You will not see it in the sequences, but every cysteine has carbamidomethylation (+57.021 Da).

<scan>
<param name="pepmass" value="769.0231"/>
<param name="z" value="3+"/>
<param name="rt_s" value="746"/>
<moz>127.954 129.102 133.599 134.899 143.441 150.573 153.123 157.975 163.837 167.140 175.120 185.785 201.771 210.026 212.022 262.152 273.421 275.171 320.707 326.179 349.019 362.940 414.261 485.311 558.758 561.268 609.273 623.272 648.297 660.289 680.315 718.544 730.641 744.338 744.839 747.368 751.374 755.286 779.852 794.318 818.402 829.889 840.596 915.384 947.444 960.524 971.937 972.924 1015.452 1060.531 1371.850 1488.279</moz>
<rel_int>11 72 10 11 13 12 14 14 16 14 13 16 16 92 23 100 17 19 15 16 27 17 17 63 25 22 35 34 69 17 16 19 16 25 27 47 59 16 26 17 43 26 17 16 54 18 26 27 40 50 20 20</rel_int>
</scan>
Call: KFSPSH[Oxidation]SSM[Oxidation]SHLEAVSPSDSR
Confidence: outside chance
Other possibilities: KFSPSHSSM[Oxidation]SH[Oxidation]LEAVSPSDSR (outside chance); KFSP[Oxidation]SHSSM[Oxidation]SHLEAVSPSDSR (outside chance)
Same sequence; the site is what is uncertain.
Labelled peaks under the best match: 175.120 -> y_1, 262.152 -> y_2, 561.268 -> y_5, 623.272 -> b_11(2+), 648.297 -> y_6, 744.338 -> b_13(2+), 744.839 -> b_13(2+) 13C, 747.368 -> y_7, 779.852 -> b_14(2+), 818.402 -> y_8, 947.444 -> y_9, 971.937 -> y_18(2+), 1015.452 -> y_19(2+), 1060.531 -> y_10

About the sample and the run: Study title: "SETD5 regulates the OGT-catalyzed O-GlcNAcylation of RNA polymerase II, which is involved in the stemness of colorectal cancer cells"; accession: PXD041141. Organism: Homo sapiens. The sample: strain: HEK293T; material: cells, anti-FLAG immunoprecipitate (SETD5 gel band); genotype: Flag-SETD5 and OGT overexpression; treatment: Thiamet-G (OGA inhibitor); extract: anti-FLAG immunoprecipitation, in-gel tryptic digest. Digested with trypsin. Acquisition details: instrument Orbitrap Fusion Lumos, fragmentation HCD.